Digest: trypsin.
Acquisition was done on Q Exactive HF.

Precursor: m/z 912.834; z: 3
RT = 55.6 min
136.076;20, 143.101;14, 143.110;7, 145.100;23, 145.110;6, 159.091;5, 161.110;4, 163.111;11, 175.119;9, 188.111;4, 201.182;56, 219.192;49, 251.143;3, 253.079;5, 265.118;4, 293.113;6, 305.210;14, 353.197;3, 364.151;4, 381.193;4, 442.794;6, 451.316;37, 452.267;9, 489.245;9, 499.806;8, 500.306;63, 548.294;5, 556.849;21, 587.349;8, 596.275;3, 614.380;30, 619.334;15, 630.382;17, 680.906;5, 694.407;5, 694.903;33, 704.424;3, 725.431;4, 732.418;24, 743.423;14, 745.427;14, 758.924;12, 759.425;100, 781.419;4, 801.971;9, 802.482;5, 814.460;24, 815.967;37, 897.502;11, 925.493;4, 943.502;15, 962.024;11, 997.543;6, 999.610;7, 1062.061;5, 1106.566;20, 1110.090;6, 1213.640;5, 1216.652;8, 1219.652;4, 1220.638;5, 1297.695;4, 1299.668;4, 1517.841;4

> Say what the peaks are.
y1 451.316, y2 614.380, y3 743.423, y4 814.460, y5 943.502, y6 1106.566, y7 1219.652, b2(2+) 442.794, b3 999.610, b3(2+) 500.306, b4(2+) 556.849, b5(2+) 630.382, b6(2+) 694.903, b7 1517.841, b7(2+) 759.425, b8(2+) 815.967, b9(2+) 897.502, b10(2+) 962.024, b11(2+) 997.543, b12(2+) 1062.061, y5-18 925.493, int. YE-28 265.118, int. YE 293.113, int. YEA 364.151, imm Y 136.076, tag ion 305.210

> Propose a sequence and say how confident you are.
[+304.2054]-FK[+304.2054]DIFEEIYEAEYK[+304.2054]
Confidence: 99%

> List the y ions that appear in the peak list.
y1, y2, y3, y4, y5, y6 and y7.

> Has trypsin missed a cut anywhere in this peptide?
No cut occurred after K2, so the count is 1.

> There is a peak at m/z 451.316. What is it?
m/z 451.316, ion y1, the last residue (K), charge 1+.